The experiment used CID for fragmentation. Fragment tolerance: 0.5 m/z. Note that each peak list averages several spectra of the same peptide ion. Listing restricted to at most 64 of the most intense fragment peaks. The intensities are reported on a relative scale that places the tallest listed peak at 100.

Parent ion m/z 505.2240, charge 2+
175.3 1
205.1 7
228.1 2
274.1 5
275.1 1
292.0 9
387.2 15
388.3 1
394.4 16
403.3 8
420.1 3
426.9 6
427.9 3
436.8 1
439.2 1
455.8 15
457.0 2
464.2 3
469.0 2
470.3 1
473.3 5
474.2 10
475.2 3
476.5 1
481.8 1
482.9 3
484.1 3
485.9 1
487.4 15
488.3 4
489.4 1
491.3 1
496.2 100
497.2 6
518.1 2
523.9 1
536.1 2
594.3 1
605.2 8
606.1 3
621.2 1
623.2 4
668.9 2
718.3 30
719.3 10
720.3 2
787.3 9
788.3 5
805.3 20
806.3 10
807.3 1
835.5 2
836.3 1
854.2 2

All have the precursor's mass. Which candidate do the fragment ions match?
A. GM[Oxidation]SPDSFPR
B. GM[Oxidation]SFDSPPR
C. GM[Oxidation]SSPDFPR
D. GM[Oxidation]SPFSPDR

Chosen: D (GM[Oxidation]SPFSPDR). Matched b and y ions stand at 9 for A, 10 for B, 8 for C and 14 for D.

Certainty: very strong, 99%
Fragment annotation: 387.2 (y(3)), 474.2 (y(4)), 718.3 (y(6)), 805.3 (y(7)), 403.3 (y(7)^2), 205.1 (b(2)), 292.0 (b(3)), 623.2 (b(6)), 720.3 (b(7)), 787.3 (y(7)-H2O), 274.1 (b(3)-H2O), 518.1 (b(5)-H2O), 605.2 (b(6)-H2O), 496.2 (parent-H2O^2), 388.3 (y(3) M+1), 475.2 (y(4) M+1), 606.1 (b(6)-H2O M+1), 719.3 (y(6) M+1), 806.3 (y(7) M+1)